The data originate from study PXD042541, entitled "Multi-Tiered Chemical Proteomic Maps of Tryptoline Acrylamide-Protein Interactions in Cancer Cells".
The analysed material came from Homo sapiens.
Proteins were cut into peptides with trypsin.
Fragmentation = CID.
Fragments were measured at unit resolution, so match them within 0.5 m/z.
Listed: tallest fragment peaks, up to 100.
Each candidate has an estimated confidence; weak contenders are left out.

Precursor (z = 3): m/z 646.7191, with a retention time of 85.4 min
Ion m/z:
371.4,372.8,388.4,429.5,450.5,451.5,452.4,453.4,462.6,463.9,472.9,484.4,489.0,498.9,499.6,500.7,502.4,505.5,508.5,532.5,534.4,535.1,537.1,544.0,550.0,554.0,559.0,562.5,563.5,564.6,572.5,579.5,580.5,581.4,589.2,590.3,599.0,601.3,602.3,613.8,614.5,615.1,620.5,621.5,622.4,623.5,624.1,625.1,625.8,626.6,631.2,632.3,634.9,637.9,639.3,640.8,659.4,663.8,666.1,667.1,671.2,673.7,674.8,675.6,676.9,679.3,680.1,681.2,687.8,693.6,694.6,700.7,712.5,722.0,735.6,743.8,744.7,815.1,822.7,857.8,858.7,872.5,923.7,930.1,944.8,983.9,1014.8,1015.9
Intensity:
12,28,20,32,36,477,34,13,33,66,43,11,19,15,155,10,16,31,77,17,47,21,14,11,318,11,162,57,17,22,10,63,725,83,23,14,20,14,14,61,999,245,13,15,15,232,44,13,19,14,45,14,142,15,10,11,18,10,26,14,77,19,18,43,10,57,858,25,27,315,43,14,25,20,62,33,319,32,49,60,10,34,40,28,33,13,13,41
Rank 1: [TMTpro]-SLPAALSATEIEK[TMTpro] 99%
Modifications: a TMTpro tag on the N-terminus and a TMTpro tag on K13
Calculated mass: 1937.1330 Da
Precursor error: +1.3 ppm
Matched intensity: 74%
Cleavages seen: 8 of 12
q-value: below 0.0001
Source protein: Tumor necrosis factor receptor superfamily member 17 (TNFRSF17, Q02223)
Neutral mass: 1937.135 Da
Stretches of unproven order: S1-L2, P3-L6
Peak labels:
| m/z | ion |
|---|---|
| 451.5 | y1+ |
| 580.5 | y2+ |
| 693.6 | y3+ |
| 822.7 | y4+ |
| 923.7 | y5+ |
| 505.5 | b2+ |
| 857.8 | b6+ |
| 429.5 | b6++ |
| 944.8 | b7+ |
| 472.9 | b7++ |
| 1015.9 | b8+ |
| 508.5 | b8++ |
| 559.0 | b9++ |
| 623.5 | b10++ |
| 680.1 | b11++ |
| 562.5 | y2-H2O+ |
| 675.6 | y3-H2O+ |
| 499.6 | b8-H2O++ |
| 550.0 | b9-H2O++ |
| 614.5 | b10-H2O++ |
| 744.7 | b5+ or b12++ |
| 452.4 | y1+ iso1 |
| 563.5 | y2-H2O+ iso1 |
| 581.4 | y2+ iso1 |
| 694.6 | y3+ iso1 |
| 858.7 | b6+ iso1 |